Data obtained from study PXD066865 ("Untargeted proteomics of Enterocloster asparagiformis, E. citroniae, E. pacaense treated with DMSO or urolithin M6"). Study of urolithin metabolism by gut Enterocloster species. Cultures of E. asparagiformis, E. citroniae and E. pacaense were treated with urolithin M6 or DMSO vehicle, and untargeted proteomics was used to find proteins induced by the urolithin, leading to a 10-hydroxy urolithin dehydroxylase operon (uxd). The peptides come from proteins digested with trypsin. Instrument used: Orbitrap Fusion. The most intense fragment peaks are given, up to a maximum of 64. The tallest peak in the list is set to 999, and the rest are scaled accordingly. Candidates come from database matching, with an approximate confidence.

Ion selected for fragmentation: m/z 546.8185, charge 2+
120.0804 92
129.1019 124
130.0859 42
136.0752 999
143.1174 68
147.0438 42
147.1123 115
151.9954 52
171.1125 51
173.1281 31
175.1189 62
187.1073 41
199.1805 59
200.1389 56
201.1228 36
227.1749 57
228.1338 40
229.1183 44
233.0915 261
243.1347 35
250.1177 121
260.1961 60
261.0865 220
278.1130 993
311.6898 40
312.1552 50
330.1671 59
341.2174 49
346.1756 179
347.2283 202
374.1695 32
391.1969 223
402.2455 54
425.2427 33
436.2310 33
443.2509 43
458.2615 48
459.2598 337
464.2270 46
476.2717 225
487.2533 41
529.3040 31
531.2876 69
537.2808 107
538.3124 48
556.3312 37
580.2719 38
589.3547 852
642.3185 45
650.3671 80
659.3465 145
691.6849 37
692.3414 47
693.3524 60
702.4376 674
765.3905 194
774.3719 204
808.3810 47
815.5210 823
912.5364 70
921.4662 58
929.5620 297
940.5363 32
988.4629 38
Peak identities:
129.1019	y1-H2O
130.0859	y1-NH3
136.0752	immonium Y
147.1123	y1
173.1281	internal SL-CO
199.1805	internal LL-CO
200.1389	internal NL-CO
201.1228	internal SL
227.1749	internal LL
228.1338	internal NL
243.1347	internal LE
250.1177	a2
260.1961	y2
261.0865	b2-NH3
278.1130	b2
312.1552	internal LES-H2O
330.1671	internal LES
341.2174	internal NLL
347.2283	y3
374.1695	b3-NH3
391.1969	b3
443.2509	internal LLES
458.2615	y4-H2O
476.2717	y4
487.2533	b4-NH3
589.3547	y5
702.4376	y6
815.5210	y7
912.5364	y8-NH3
929.5620	y8
Interpretation: YNLLLESLK
Est. probability: 99%
PTMs: none | Formula: C51H85N11O15 | Calculated monoisotopic mass: 1091.6227 Da | Precursor mass error: -0.2 ppm | Cleavages seen: 8 of 8 | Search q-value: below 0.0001 | From protein: Rubrerythrin (rbr, A0ABV1D8T7) | Position in protein: 123-131 | Precursor neutral mass: 1091.622 Da | Stretches of unproven order: none